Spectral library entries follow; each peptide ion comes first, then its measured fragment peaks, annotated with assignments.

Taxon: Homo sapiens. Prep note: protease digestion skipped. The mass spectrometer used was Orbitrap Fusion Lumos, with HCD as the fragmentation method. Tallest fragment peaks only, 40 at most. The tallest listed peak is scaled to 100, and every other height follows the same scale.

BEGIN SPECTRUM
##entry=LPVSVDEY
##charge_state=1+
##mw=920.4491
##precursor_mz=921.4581
> 129.102|14
> 169.134|21
> 183.149|30 a2
> 186.087|10
> 187.108|14
> 197.128|27
> 211.144|59 b2
> 245.077|26
> 257.124|16
> 266.150|29 internal-PVS-H2O
> 284.160|32 internal-PVS
> 285.155|10
> 293.113|12 y2-H2O
> 302.135|13 internal-SVD
> 310.212|27 b3
> 355.233|10
> 356.193|15
> 365.218|32
> 370.208|10
> 379.234|56 b4-H2O
> 383.229|12 internal-PVSV
> 397.245|37 b4
> 410.201|9
> 424.255|11
> 431.176|13 internal-SVDE
> 441.245|10
> 468.317|20
> 469.277|14
> 478.302|24 b5-H2O
> 495.293|13
> 498.256|25 internal-PVSVD
> 523.288|12
> 540.313|14
> 611.340|29 b6
> 627.296|10 internal-PVSVDE
> 712.386|9
> 804.459|18
> 808.377|17 y7
> 832.454|18
> 850.464|100
END SPECTRUM
Match probability: 99%

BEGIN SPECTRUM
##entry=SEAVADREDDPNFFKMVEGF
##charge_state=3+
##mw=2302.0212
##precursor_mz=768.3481
> 120.081|59 immonium F
> 129.102|21
> 136.076|16
> 166.086|49 y1
> 178.220|12
> 182.081|16
> 189.087|43 a2
> 212.103|14 internal-PN
> 217.082|74 b2
> 223.108|32 y2
> 228.134|13
> 230.077|30
> 233.165|19
> 261.159|25
> 288.119|61 b3
> 343.160|38
> 359.173|13 internal-PNF
> 376.186|12
> 445.207|28
> 473.203|28
> 490.229|92
> 558.292|34
> 575.318|49
> 586.286|30
> 603.313|88
> 702.269|26
> 710.357|20 y6
> 801.337|15
> 857.422|17 y7
> 872.374|46
> 926.911|12 b16++
> 958.930|17 y16++
> 973.421|12 b9
> 1004.492|12 y8
> 1043.974|14 y18++
> 1088.448|100 b10
> 1215.588|15 y10
> 1299.542|16 b12
> 1446.611|12 b13
> 1593.681|14 b14
END SPECTRUM
Match probability: 99%

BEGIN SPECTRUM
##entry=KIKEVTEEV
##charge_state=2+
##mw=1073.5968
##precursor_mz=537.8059
> 118.086|39 y1
> 129.102|99
> 136.076|39
> 183.113|19
> 192.102|16
> 203.102|16
> 229.118|100 y2-H2O
> 231.098|23
> 237.123|29
> 247.129|17 y2
> 259.092|16
> 281.051|19
> 299.062|60
> 301.059|23
> 416.037|24
> 417.034|21
> 453.209|19
> 455.735|50
> 465.268|33
> 470.262|17 b8-H2O++
> 470.757|19 b8-NH3++
> 479.267|59 b8++
> 493.817|20
> 502.822|57
> 528.263|22
> 528.802|16 p-H2O++
> 529.297|24 p-NH3++
> 529.829|55
> 566.294|43
> 598.392|29 b5
> 692.849|23
> 694.390|30
> 699.440|29 b6
> 809.416|65
> 828.483|87 b7
> 829.497|25
> 833.424|30 y7
> 910.463|24
> 946.508|19 y8
> 957.524|66 b8
END SPECTRUM
Match probability: 99%

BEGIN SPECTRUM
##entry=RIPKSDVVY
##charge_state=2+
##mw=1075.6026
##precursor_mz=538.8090
> 136.076|4 immonium Y
> 171.149|4 internal-VV-CO
> 182.081|11 y1
> 199.144|4 internal-VV
> 270.193|17 b2
> 281.150|14 y2
> 302.135|4 internal-SDV
> 340.198|4 b6-H2O++
> 349.203|20 b6++
> 376.226|9
> 384.740|29
> 389.732|8 b7-H2O++
> 398.737|51 b7++
> 425.269|7
> 425.762|8
> 434.274|100
> 439.266|6 b8-H2O++
> 448.272|28 b8++
> 457.278|5
> 495.340|11 b4
> 515.805|3
> 527.282|7 internal-PKSDV
> 582.372|4 b5
> 589.823|8
> 592.301|3
> 594.409|4
> 604.306|3
> 606.298|5
> 614.278|4
> 626.351|9 internal-PKSDVV
> 631.993|4
> 666.341|6
> 679.389|11 b6-H2O
> 682.856|5
> 697.399|29 b6
> 768.473|4 a7
> 778.458|4 b7-H2O
> 796.468|31 b7
> 867.541|3 a8
> 895.536|11 b8
END SPECTRUM
Match probability: 99%

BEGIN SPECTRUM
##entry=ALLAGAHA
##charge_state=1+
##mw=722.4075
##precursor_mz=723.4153
> 110.071|19 immonium H
> 120.081|10
> 129.102|8
> 136.076|5
> 157.134|5 a2
> 178.214|4
> 185.128|12 b2
> 209.103|15 y2-H2O
> 227.114|100 y2
> 231.097|16
> 253.191|3
> 266.125|8 internal-GAH
> 271.140|4
> 298.151|17 y3
> 298.212|13 b3
> 309.167|4
> 313.187|9 internal-LAGA
> 320.135|4
> 324.228|4
> 337.162|11 y4-H2O
> 355.173|32 y4
> 356.230|6
> 384.224|20
> 395.265|4
> 398.276|6 a5
> 408.199|3
> 422.249|3
> 426.209|32 y5
> 426.271|10 b5
> 450.246|4
> 452.287|7
> 469.313|10 a6
> 497.309|11 b6
> 521.284|9
> 539.293|16 y6
> 589.346|4
> 606.372|25 a7
> 634.367|26 b7
> 652.376|6 y7
> 705.403|15 p-H2O
END SPECTRUM
Match probability: 95%

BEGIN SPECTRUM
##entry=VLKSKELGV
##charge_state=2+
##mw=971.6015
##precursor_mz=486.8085
> 110.071|5
> 118.086|5 y1
> 128.082|4
> 129.102|51
> 132.102|4
> 136.076|7
> 157.134|5
> 175.108|10 y2
> 185.165|66 a2
> 189.076|13
> 213.076|3
> 213.160|18 b2
> 216.134|5 internal-KS
> 229.154|7
> 231.087|7
> 242.187|8 internal-LK
> 327.107|5
> 345.118|53
> 345.177|4 internal-SKE
> 372.218|14 y7-NH3++
> 380.732|41 y7++
> 399.758|4 b7++
> 428.268|5 b8++
> 437.274|34 y8++
> 455.260|4
> 458.268|5
> 479.788|4
> 545.328|6 y5
> 586.357|20
> 614.354|4 y6-H2O
> 632.362|45 y6
> 643.378|8
> 699.441|7
> 742.448|6 y7-H2O
> 756.464|5
> 760.457|100 y7
> 770.379|4
> 798.508|6 b7
> 855.527|5 b8
> 873.540|17 y8
END SPECTRUM
Match probability: 99%